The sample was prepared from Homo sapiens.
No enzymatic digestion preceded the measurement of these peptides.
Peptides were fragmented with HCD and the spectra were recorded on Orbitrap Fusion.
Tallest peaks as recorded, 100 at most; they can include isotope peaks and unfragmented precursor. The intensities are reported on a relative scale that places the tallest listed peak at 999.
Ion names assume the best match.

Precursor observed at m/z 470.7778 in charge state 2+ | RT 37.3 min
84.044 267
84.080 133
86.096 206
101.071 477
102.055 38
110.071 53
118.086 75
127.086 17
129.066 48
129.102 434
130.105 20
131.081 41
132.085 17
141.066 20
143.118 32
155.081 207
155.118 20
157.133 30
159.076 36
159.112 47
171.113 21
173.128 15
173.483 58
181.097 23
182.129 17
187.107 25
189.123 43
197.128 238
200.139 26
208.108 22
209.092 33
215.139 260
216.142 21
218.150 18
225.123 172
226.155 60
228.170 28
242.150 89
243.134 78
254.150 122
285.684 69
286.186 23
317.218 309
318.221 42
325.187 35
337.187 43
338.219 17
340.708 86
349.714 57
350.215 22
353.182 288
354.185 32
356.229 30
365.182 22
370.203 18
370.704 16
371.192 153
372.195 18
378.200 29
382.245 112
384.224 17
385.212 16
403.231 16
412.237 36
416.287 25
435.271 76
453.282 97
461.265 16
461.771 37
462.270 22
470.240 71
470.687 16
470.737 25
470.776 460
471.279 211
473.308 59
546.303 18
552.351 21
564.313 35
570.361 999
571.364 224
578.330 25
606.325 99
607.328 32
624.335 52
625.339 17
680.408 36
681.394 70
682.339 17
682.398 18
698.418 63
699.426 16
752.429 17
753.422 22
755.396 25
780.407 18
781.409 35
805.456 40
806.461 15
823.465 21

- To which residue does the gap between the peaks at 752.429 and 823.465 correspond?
  The interval measures 71.036 and matches alanine (A), residue mass 71.037.

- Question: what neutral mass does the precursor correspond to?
  A neutral mass of 939.541 Da follows from (m/z − 1.00728) × 2.

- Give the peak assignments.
  - 118.086: y1 +V
- 189.123: y2 +A
- 317.218: y3 +K
- 416.287: y4 +V
- 473.308: y5 +G
- 570.361: y6 +P
- 285.684: y6(2+)
- 698.418: y7 +Q
- 349.714: y7(2+)
- 243.134: b2 +EL
- 371.192: b3 +Q
- 624.335: b6 +PGV
- 752.429: b7 +K
- 823.465: b8 +A
- 412.237: b8(2+)
- 171.113: y2-18
- 681.394: y7-17
- 225.123: b2-18
- 353.182: b3-18
- 606.325: b6-18
- 805.456: b8-18
- 403.231: b8-18(2+)
- 102.055: a1
- 215.139: a2
- 461.771: precursor-18(2+)
- 470.776: precursor(2+)
- 127.086: internal-PG-28
- 155.081: internal-PG
- 200.139: internal-KA
- 228.170: internal-VK
- 242.150: internal-LQ
- 254.150: internal-PGV
- 356.229: internal-GVKA
- 382.245: internal-PGVK
- 453.282: internal-PGVKA
- 84.044: imm E-18
- 84.080: imm K-17
- 86.096: imm L/I
- 101.071: imm Q
- 216.142: a2 iso1
- 286.186: y6(2+) iso1
- 318.221: y3 iso1
- 350.215: y7(2+) iso1
- 354.185: b3-18 iso1
- 372.195: b3 iso1
- 462.270: precursor-18(2+) iso1
- 471.279: precursor(2+) iso1
- 571.364: y6 iso1
- 607.328: b6-18 iso1
- 625.339: b6 iso1
- 682.398: y7-17 iso1
- 699.426: y7 iso1
- 806.461: b8-18 iso1

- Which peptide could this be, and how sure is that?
  1. ELQPGVKAV (99%)